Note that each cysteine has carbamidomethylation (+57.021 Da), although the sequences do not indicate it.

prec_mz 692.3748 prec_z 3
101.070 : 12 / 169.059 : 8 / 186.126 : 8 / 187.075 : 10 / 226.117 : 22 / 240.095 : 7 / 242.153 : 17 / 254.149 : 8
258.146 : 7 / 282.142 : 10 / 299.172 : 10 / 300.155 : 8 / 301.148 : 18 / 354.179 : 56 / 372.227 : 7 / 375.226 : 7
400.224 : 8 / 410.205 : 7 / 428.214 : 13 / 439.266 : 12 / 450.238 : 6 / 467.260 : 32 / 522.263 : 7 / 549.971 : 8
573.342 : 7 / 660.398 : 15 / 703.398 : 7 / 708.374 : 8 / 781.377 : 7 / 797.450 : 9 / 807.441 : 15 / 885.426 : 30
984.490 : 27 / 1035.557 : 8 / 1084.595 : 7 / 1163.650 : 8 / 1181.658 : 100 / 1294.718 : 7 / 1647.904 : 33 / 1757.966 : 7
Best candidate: EGLQPQQIPSSLHSVVVEK (prob. 99%)
Modified residues: none | Elemental formula: C91H151N25O30 | Monoisotopic mass: 2074.1059 Da | Precursor error: -1.6 ppm | Explained intensity: 69% | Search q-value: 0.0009 | From protein: Importin subunit alpha (LOC101514886, A0A1S2XYI7) | Location: 53-71 | Protein's organism: Cicer arietinum
Matched peaks: {"1181.658": "y11", "354.179": "internal QPQ", "1647.904": "y15", "467.260": "internal LQPQ", "226.117": "internal QP", "660.398": "y6", "428.214": "b4", "101.070": "immonium Q", "187.075": "b2", "282.142": "b3-18", "299.172": "internal GLQ", "797.450": "y7", "169.059": "b2-18", "300.155": "b3", "708.374": "b13^2", "1163.650": "y11-18", "258.146": "y2-18", "375.226": "y3", "410.205": "b4-18", "522.263": "internal PSSLH", "703.398": "y13-17^2", "781.377": "b7", "1084.595": "y10", "1294.718": "y12", "1757.966": "y16-18"}

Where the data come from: The origin of the sample is Cicer arietinum. Phenol extraction with methanolic ammonium acetate precipitation, TFE-based in-solution trypsin digestion, TiO2 phosphopeptide enrichment; LC-MS/MS on TripleTOF 6600. Sample details: material: seed; extract: TiO2 phosphopeptide enrichment. Proteolysis was carried out with trypsin. Acquisition instrument: TripleTOF 6600.